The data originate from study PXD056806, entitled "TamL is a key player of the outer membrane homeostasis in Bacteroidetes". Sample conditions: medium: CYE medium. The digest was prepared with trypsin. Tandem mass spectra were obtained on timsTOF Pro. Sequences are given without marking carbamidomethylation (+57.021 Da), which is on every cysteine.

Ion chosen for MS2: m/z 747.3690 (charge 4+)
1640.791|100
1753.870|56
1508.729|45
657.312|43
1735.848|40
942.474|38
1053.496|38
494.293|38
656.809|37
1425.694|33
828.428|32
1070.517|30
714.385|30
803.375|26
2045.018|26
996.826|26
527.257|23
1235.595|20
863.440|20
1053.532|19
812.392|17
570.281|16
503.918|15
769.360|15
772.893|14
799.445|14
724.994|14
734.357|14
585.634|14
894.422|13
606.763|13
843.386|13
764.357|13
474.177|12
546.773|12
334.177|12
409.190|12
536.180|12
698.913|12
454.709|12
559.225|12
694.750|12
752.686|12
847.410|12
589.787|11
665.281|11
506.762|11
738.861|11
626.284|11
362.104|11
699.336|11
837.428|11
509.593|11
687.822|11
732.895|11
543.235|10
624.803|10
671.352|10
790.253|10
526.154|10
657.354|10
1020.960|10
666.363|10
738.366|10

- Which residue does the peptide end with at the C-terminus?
  K (lysine).

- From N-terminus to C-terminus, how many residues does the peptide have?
  Peptide length = 26 residues.

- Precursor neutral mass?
  The calculation (m/z − 1.00728) × 4 returns 2985.447 Da.

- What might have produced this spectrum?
  RIADNTKPDGEDITNLYQNNGYLFSK
Conf.: firm, 99%

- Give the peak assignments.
  1640.791	b15
1753.870	b16
1508.729	b14-H2O
657.312	b12++ 13C
1735.848	b16-H2O
942.474	y8
1053.496	y9-NH3
494.293	y4
656.809	b12++
1425.694	b13
828.428	y7
1070.517	y9
714.385	y6
2045.018	b18
527.257	y9-NH3++
812.392	b15-NH3++
799.445	b7
334.177	GYL internal
509.593	b14+++
671.352	b6
657.354	y5

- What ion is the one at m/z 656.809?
  The peak at m/z 656.809 is b12++: the first 12 residues (RIADNTKPDGED), charge 2+.

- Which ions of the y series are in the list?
  y4, y5, y6, y7, y8 and y9.

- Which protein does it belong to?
  Beta-barrel assembly machine subunit BamA (SAMN05444388_101222, A0A1M5G2H4), residues 334 to 359.

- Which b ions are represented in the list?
  b6, b7, b12, b13, b14, b15, b16 and b18.